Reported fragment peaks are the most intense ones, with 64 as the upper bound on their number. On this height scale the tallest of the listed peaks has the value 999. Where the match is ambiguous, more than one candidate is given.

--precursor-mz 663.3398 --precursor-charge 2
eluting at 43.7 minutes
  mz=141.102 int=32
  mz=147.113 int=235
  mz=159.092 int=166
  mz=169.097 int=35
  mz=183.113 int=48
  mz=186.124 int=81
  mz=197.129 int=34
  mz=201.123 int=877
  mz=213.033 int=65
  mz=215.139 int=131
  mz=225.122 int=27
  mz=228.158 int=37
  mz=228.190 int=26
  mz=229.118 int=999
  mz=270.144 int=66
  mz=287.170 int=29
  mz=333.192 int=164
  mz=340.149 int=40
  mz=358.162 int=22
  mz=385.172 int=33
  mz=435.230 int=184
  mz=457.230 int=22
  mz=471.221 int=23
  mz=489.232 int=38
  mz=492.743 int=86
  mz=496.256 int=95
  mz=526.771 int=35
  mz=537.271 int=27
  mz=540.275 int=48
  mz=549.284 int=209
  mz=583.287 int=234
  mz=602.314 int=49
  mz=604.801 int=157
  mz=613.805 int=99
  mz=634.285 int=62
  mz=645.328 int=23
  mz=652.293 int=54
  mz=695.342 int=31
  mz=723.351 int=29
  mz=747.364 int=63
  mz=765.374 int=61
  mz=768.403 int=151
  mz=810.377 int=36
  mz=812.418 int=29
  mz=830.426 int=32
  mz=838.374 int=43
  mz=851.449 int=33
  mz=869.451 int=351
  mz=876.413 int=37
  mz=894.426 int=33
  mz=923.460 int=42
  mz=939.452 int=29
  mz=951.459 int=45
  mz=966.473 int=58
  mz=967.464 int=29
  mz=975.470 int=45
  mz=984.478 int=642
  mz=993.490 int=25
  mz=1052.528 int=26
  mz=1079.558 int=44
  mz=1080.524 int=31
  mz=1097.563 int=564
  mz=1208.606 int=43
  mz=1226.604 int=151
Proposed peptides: {"VEIDTK[+57.0215]SYWK": "45%", "VELDTK[+57.0215]SYWK": "45%"}
Observed mass: 1324.665 Da
Assignments (top candidate): 229.118 -> b2 | 201.123 -> a2 | 984.478 -> y7 | 1097.563 -> y8 | 869.451 -> y6 | 147.113 -> y1 | 583.287 -> y4 | 549.284 -> y8++ | 435.230 -> y6++ | 159.092 -> immonium W | 333.192 -> y2 | 604.801 -> y9-H2O++ | 768.403 -> y5 | 1226.604 -> y9 | 613.805 -> y9++ | 496.256 -> y3 | 492.743 -> y7++ | 966.473 -> y7-H2O | 975.470 -> b8-H2O | 1079.558 -> y8-H2O | 340.149 -> int(EID-H2O) | 489.232 -> int(DTK[+57.0215]S) | 830.426 -> b7 | 287.170 -> int(TK[+57.0215]) | 812.418 -> b7-H2O | 993.490 -> b8 | 457.230 -> b4 | 358.162 -> int(EID)

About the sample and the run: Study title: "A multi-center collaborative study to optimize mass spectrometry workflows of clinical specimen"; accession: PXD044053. Biological source: Homo sapiens. Cleavage enzyme: trypsin. The fragments were produced by HCD.